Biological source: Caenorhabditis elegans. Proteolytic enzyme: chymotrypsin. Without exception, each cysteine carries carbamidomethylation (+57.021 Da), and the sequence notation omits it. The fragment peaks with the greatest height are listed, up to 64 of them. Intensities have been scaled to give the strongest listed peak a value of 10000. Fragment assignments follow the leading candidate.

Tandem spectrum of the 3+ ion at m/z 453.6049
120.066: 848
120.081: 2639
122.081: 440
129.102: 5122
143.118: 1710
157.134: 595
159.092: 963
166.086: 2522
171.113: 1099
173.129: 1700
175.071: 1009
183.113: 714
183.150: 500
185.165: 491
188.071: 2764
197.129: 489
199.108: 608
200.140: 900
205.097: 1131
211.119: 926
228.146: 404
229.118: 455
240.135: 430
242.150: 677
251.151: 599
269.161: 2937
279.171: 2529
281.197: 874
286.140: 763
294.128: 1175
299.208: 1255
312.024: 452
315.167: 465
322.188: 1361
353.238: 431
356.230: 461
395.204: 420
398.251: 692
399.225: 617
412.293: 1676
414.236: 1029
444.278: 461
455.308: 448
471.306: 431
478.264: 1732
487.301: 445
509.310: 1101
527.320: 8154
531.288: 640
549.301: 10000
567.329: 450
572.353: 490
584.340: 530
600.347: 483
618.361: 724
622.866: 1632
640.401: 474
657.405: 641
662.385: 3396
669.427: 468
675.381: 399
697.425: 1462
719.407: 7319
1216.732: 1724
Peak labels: 120.07 -> y1 | 478.26 -> y4 | 549.30 -> y5 | 662.39 -> y6 | 719.41 -> y7 | 200.14 -> b2 | 299.21 -> b3 | 412.29 -> b4 | 527.32 -> b5 | 640.40 -> b6 | 697.43 -> b7 | 531.29 -> y5-H2O | 183.11 -> b2-NH3 | 281.20 -> b3-H2O | 509.31 -> b5-H2O | 669.43 -> a7 | 143.12 -> AV-CO internal | 171.11 -> AV internal | 228.15 -> AR internal | 229.12 -> LD internal | 242.15 -> GLA internal | 286.14 -> DIG internal | 398.25 -> GLAR internal | 399.23 -> AVLD internal
Peptide call: KAVLDIGLARTTT (0.99)
Modified residues: none | Error: -0.0 ppm | Protein: Large ribosomal subunit protein uL18 (rpl-5, P49405) | Protein's organism: Caenorhabditis elegans | Precursor neutral mass: 1357.793 Da | Cleavage: one end was not made by the enzyme | Residues the ladder does not order: K1-A2, R10-T12